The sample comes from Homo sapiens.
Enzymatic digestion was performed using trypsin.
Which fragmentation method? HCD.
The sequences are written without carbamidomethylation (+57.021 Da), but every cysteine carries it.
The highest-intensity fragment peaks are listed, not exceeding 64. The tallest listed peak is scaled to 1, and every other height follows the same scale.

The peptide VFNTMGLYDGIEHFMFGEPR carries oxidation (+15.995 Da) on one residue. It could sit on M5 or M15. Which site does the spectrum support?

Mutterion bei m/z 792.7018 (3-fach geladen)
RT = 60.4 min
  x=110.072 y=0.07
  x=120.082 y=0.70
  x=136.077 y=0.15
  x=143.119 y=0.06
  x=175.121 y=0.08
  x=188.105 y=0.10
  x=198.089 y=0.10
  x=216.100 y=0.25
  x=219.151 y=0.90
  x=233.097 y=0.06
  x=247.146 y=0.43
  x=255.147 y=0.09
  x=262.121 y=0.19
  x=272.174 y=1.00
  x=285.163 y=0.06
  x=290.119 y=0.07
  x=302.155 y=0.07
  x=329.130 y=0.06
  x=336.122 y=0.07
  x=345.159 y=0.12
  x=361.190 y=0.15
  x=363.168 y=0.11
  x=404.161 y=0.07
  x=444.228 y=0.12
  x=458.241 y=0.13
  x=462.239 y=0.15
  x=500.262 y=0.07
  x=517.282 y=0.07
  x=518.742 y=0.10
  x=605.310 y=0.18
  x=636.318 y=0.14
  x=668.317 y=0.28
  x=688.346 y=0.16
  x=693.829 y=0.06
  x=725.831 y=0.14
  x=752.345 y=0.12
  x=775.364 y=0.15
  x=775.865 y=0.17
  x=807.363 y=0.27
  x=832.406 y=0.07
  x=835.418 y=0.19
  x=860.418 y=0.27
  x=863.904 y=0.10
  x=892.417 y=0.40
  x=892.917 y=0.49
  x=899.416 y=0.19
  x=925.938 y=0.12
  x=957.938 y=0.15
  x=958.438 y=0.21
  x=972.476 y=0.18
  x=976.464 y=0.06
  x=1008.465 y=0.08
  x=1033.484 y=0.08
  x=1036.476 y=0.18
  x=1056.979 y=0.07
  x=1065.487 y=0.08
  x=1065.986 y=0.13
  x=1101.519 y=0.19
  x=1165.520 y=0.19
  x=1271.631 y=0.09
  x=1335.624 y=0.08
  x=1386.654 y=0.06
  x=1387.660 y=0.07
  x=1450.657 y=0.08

The signal assigned to y11^2 at 668.317, y13^2 at 807.363 and y15^2 at 892.417 is compatible with M15 and not with M5. Answer: M15 (VFNTMGLYDGIEHFM(ox)FGEPR).

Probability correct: 99%
Fragment assignments:
272.174,y2
219.151,a2
120.082,Imm-F
892.917,y15^2 M+1
247.146,b2
892.417,y15^2
668.317,y11^2
860.418,y15-64^2
807.363,y13^2
216.100,int(NT)
958.438,y16^2 M+1
262.121,int(FN)
835.418,y7-64
1165.520,y9
899.416,y7
1101.519,y9-64
972.476,y8-64
1036.476,y8
605.310,y5
775.865,y13-64^2 M+1
688.346,y6-64
136.077,Imm-Y
775.364,y13-64^2
957.938,y16^2
361.190,b3
462.239,b4
725.831,y12^2
636.318,y11-64^2
458.241,y4
1065.986,y18^2 M+1
345.159,int(FNT-18)
752.345,y6
925.938,y16-64^2
444.228,b4-18
363.168,int(FNT)
518.742,y8^2
188.105,int(NT-28)
198.089,int(NT-18)
863.904,y14^2
255.147,y2-17
1271.631,y11-64
175.121,y1
1008.465,y17^2
1450.657,y12
1335.624,y11
1033.484,y18-64^2
1065.487,y18^2
404.161,int(NTMG)
1056.979,y18-17^2
110.072,Imm-H
290.119,int(TMG)
336.122,int(YDG)
302.155,int(MGL)
1387.660,y12-64 M+1
976.464,y17-64^2
1386.654,y12-64
233.097,int(TM)
693.829,y12-64^2